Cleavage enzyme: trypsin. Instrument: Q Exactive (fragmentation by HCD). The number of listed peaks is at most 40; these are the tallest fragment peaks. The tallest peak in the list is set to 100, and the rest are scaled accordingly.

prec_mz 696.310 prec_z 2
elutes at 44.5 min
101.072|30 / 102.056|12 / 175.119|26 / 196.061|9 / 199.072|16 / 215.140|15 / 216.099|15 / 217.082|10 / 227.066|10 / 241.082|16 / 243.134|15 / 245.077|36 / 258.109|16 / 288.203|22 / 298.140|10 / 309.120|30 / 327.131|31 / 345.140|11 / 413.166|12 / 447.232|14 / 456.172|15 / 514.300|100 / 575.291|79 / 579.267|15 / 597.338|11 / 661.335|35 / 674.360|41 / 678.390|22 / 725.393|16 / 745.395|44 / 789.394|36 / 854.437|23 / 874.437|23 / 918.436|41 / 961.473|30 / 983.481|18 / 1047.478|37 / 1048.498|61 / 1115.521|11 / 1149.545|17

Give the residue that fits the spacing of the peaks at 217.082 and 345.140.
Peak-to-peak difference 128.058; matches glutamine (Q), residue mass 128.059.

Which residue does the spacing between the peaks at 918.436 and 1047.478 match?
Gap of 129.042 observed, consistent with residue mass 129.043 for glutamate (E).

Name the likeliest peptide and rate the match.
1. ESQEEQM(ox)PELR: 99%

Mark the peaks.
* 101.072 = imm Q
* 102.056 = a1
* 175.119 = y1
* 199.072 = b2-H2O
* 217.082 = b2
* 288.203 = y2
* 327.131 = b3-H2O
* 345.140 = b3
* 456.172 = b4-H2O
* 514.300 = y4
* 579.267 = y9-H2O 2+
* 597.338 = y5-CH4SO
* 661.335 = y5
* 725.393 = y6-CH4SO
* 789.394 = y6
* 854.437 = y7-CH4SO
* 918.436 = y7
* 983.481 = y8-CH4SO
* 1047.478 = y8

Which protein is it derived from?
Small ribosomal subunit protein mS23 (MRPS23, E1C2E9, Gallus gallus), residues 170 to 180.

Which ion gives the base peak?
The ion y4 gives the peak at m/z 514.300; it corresponds to the last 4 residues (PELR), charge 1+.